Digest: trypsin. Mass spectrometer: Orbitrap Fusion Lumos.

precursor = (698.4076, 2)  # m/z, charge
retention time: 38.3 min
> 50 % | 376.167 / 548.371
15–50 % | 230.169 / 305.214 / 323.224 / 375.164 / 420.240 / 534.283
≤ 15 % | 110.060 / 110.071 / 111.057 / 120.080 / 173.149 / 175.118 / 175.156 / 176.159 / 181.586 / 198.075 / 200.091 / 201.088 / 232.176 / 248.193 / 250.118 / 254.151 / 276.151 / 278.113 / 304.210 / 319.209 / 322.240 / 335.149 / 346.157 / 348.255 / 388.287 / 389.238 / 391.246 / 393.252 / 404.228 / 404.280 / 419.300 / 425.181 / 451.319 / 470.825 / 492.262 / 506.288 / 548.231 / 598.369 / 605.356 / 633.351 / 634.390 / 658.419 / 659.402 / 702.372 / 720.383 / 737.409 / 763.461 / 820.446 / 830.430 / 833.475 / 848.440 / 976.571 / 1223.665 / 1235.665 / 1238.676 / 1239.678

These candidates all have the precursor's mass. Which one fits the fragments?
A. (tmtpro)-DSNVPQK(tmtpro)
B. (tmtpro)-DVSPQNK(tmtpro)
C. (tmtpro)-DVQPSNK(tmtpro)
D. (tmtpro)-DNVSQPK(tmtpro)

Best fit: D
Matched b and y ions stand at 4 for A, 3 for B, 3 for C and 9 for D.

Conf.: 0.99
Peak assignments: 305.214 [intact tag], 420.240 [b1], 451.319 [y1], 506.288 [a2], 534.283 [b2], 548.371 [y2], 605.356 [a3], 633.351 [b3], 658.419 [y3-H2O], 659.402 [y3-NH3], 702.372 [b4-H2O], 720.383 [b4], 763.461 [y4], 820.446 [a5], 830.430 [b5-H2O], 848.440 [b5], 976.571 [y6]